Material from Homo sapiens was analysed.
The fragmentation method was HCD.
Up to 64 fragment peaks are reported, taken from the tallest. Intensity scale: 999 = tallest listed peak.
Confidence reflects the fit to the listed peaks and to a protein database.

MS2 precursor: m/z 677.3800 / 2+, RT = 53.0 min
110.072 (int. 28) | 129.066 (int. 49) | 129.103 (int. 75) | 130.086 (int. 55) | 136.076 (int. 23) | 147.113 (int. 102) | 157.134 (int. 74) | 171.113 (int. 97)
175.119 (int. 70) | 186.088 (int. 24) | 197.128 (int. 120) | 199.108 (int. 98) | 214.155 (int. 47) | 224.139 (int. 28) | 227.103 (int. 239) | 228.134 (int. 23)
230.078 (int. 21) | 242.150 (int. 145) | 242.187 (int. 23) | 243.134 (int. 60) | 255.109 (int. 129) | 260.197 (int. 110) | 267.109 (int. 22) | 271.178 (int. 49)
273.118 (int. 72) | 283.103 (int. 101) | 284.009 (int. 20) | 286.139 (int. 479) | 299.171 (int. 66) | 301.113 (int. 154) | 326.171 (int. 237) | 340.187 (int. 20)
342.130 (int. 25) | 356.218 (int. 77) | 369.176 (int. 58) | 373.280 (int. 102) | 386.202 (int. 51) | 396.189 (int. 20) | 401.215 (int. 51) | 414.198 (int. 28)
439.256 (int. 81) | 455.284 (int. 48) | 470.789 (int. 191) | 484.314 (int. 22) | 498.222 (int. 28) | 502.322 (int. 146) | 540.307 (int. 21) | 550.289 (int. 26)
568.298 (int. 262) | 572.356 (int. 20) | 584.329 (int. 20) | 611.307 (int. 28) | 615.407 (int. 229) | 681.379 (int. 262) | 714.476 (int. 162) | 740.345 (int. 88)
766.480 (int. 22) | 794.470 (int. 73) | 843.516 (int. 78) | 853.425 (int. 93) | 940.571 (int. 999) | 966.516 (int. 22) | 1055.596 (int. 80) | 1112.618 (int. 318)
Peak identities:
* 940.57 = y8
* 286.14 = internal-IGD
* 1112.62 = y10
* 568.30 = internal-PEVLE
* 681.38 = internal-PEVLEI
* 227.10 = internal-PE
* 326.17 = internal-PEV
* 615.41 = y5
* 470.79 = y8^2
* 714.48 = y6
* 502.32 = y4
* 242.15 = b3
* 260.20 = y2
* 373.28 = y3
* 147.11 = y1
* 199.11 = internal-PE-CO
* 171.11 = internal-IG
* 439.26 = internal-PEVL
* 1055.60 = y9
* 843.52 = y7
* 356.22 = internal-LEI
* 129.10 = y1-H2O
* 299.17 = b4
* 243.13 = internal-LE
* 130.09 = y1-NH3
* 386.20 = a5
* 271.18 = a4
* 129.07 = b2
* 455.28 = internal-VLEI
* 214.16 = a3
* 414.20 = b5
* 224.14 = b3-H2O
* 342.13 = internal-DPE
* 242.19 = y2-H2O
* 484.31 = y4-H2O
* 396.19 = b5-H2O
Likeliest peptide: GAIGDPEVLEILK (prob. 90%)
Formula: C61H104N14O20; Monoisotopic mass: 1352.7551 Da; Mass error: -7.1 ppm; Matched intensity: 78%; Backbone bonds with an ion: 11 of 12; Source protein: Deoxyhypusine hydroxylase (DOHH, Q9BU89); Species: Homo sapiens